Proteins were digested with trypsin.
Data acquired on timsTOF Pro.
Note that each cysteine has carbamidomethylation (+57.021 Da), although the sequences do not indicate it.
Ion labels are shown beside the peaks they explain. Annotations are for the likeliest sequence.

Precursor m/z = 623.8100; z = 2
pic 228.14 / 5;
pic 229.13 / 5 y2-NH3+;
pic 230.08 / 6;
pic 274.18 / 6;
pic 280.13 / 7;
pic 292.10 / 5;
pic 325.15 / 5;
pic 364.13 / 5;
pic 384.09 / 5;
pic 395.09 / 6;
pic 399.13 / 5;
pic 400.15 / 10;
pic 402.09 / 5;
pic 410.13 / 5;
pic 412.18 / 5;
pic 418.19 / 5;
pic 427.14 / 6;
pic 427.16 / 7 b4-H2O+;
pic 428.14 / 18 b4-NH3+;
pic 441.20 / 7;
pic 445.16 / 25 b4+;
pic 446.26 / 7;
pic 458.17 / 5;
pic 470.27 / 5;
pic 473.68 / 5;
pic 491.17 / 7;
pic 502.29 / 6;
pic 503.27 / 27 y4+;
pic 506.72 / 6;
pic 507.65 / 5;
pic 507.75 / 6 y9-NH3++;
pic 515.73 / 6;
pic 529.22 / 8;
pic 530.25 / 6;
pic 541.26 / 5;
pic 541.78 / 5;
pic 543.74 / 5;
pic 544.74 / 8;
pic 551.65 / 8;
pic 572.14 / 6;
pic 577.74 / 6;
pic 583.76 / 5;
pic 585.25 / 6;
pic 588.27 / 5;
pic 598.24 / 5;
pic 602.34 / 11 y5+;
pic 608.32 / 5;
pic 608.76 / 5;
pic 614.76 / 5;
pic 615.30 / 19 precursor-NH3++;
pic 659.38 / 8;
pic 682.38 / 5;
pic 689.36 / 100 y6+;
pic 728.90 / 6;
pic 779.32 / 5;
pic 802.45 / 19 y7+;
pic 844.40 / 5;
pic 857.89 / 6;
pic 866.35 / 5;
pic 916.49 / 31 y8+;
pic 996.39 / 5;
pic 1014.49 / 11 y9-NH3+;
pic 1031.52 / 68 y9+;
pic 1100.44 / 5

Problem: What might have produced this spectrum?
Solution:
  SQDNISVWAAR (almost certain, 99%)

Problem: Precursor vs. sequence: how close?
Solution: We calculate m/z 623.8124, so the error is -3.8 ppm.

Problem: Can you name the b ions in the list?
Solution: b4.